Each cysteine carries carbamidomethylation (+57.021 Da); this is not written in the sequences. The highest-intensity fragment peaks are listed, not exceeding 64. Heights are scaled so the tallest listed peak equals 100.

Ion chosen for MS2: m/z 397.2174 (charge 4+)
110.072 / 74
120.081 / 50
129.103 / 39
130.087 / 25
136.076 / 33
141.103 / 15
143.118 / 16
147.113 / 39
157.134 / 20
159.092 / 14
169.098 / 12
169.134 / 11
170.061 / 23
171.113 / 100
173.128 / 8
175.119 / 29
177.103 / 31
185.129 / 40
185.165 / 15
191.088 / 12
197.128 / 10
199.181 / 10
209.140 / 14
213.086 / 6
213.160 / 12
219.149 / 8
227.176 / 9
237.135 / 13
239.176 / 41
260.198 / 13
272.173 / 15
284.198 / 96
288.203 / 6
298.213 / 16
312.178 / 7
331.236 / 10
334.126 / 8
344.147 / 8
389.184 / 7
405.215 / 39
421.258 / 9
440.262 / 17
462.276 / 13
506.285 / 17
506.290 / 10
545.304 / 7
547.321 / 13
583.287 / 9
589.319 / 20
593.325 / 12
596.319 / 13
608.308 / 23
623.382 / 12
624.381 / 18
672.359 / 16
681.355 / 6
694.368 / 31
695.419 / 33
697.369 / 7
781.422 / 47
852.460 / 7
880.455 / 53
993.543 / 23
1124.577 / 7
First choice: HVAIHNHALMMALK (prob. 99%)
Elemental formula: C70H116N22O16S2
Cleavages seen: 10 of 13
Species: Streptomyces rimosus
Order taken from the database: H1-V2, A3-I4, H5-N6
Peak annotations:
110.07: imm. H
129.10: y1-H2O
130.09: y1-NH3
147.11: y1
209.14: a2
237.14: b2
260.20: y2
284.20: internal-VAI
331.24: y3
334.13: internal-MMA
405.22: b7²⁺
421.26: b4
462.28: y4
672.36: b6
852.46: a8
880.46: b8
993.54: b9
1124.58: b10

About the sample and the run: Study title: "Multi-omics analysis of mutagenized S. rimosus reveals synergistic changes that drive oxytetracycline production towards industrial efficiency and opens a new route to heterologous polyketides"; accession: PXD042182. The sample comes from Streptomyces rimosus subsp. rimosus. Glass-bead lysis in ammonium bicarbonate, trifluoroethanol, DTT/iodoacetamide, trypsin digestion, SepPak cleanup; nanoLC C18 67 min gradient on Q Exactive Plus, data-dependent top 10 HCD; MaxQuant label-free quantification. Sample details: material: cells. Proteolytic enzyme: trypsin. Peaks come from MaxQuant's processed lists, in which most multiply charged fragments are given as 1+.